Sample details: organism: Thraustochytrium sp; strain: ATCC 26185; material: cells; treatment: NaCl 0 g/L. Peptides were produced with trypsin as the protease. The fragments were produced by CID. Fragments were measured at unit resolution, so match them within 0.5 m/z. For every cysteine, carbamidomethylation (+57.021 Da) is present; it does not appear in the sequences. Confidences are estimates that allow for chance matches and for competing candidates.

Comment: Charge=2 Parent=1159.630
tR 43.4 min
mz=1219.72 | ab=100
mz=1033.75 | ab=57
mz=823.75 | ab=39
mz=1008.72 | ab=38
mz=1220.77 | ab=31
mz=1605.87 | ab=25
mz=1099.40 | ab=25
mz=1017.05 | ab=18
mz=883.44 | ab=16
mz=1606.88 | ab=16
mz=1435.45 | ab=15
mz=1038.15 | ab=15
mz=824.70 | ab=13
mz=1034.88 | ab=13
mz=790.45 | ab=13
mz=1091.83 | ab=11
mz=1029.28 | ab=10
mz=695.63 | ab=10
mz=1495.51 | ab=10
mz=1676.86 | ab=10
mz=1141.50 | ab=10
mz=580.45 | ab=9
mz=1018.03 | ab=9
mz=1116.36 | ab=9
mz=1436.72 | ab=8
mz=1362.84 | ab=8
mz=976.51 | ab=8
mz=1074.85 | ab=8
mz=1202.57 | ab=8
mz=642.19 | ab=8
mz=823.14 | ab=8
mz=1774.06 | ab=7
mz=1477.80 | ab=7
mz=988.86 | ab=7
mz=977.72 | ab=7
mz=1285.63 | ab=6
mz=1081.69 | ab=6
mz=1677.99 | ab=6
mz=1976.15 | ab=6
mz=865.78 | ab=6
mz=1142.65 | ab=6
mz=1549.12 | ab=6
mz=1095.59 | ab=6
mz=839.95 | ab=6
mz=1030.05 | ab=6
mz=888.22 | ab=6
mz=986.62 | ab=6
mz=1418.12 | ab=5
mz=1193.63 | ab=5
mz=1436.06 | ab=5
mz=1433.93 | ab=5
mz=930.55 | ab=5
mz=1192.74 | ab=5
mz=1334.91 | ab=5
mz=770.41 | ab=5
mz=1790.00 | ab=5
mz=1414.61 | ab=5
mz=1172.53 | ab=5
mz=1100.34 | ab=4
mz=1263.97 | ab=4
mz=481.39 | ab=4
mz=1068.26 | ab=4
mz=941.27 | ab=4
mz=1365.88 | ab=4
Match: IGDQEVAGLTDGEPLPNRLVPK
Confidence in the match: confident
Alternatives: none close
Mods: none
Molecular formula: C101H168N28O34
Theoretical neutral mass: 2317.2278 Da
Matched intensity: 60%
Backbone bonds with an ion: 12 of 21
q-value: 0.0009
Neutral mass: 2317.245 Da
Assigned peaks: 642.19 -> b6+, 770.41 -> b8+, 823.75 -> y7+, 824.70 -> y7+ isotope, 883.44 -> b9+, 1017.05 -> y19++, 1033.75 -> y9+, 1034.88 -> y9+ isotope, 1038.15 -> b20++, 1074.85 -> y20++, 1081.69 -> b11-H2O+, 1099.40 -> b11+, 1100.34 -> b11+ isotope, 1202.57 -> y11-NH3+, 1219.72 -> y11+, 1220.77 -> y11+ isotope, 1285.63 -> b13+, 1334.91 -> y12+, 1477.80 -> b15-H2O+, 1495.51 -> b15+, 1605.87 -> y15+, 1606.88 -> y15+ isotope, 1676.86 -> y16+, 1677.99 -> y16+ isotope, 1976.15 -> b19+